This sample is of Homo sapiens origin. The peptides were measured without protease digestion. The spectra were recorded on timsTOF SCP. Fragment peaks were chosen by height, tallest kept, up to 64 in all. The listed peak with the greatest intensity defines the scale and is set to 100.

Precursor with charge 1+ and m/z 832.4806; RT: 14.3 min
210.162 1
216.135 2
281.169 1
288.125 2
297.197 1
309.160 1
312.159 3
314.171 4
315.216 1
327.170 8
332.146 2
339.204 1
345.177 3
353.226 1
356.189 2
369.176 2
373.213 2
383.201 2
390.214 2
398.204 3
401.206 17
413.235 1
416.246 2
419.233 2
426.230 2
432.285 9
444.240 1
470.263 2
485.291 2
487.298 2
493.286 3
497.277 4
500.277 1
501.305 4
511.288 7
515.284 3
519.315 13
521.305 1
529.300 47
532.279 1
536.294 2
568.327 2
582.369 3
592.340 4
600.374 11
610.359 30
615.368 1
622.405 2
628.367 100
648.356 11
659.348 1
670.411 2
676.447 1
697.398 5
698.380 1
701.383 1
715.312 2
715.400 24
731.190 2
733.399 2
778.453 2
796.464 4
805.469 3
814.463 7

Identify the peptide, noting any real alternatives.
LAESKVSV, very likely; DVVSKVSV, long shot

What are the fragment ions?
216.135 is internal SK; 288.125 is internal AES; 314.171 is b3; 327.170 is internal ESK-H2O; 345.177 is internal ESK; 373.213 is a4; 401.206 is b4; 432.285 is y4; 444.240 is internal ESKV; 501.305 is y5-H2O; 511.288 is b5-H2O; 519.315 is y5; 529.300 is b5; 600.374 is a6; 610.359 is b6-H2O; 628.367 is b6; 648.356 is y6; 697.398 is b7-H2O; 698.380 is b7-NH3; 701.383 is y7-H2O; 715.400 is b7; 814.463 is parent-H2O